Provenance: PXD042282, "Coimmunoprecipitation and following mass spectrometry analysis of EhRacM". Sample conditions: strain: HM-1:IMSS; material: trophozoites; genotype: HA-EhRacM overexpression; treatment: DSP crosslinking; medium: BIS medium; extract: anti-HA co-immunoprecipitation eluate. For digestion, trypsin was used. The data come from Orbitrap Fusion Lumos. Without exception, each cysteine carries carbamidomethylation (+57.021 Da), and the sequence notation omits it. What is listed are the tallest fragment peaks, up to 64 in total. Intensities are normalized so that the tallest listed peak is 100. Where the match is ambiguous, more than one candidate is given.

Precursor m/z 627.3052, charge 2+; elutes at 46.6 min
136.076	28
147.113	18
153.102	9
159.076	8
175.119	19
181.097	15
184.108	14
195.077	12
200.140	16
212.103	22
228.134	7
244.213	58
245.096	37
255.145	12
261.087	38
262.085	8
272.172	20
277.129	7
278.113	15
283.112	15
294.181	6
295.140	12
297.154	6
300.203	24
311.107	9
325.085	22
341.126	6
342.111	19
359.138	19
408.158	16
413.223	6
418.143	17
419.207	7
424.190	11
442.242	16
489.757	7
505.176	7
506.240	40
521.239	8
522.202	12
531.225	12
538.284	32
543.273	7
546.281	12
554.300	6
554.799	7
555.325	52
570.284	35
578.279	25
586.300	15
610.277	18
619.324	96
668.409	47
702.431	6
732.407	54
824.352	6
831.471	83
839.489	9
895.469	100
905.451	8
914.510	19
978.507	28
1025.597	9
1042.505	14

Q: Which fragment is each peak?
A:
y1 +R 175.119
y2 +P 272.172
y3 +M[Oxidation] 419.207
y4 +S 506.240
y5 +I 619.324
y6 +I 732.407
y7 +Y 895.469
y8 +M[Oxidation] 1042.505
y9^2+ +P 570.284
b2 +NP 212.103
b3 +M[Oxidation] 359.138
b4 +Y 522.202
y2-17 255.145
y4-64 442.242
y5-64 555.325
y6-64 668.409
y7-64 831.471
y8-64 978.507
y9-64^2+ 538.284
b2-17 195.077
b3-64 295.140
b3-18 341.126
b3-17 342.111
b4-17 505.176
a2 184.108
PM[Oxidation]Y internal 408.158
M[Oxidation]YI internal 424.190
PM[Oxidation]YI internal 521.239
immonium Y 136.076

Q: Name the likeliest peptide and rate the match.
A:
#1 NPM[Oxidation]YIISM[Oxidation]PR: 0.99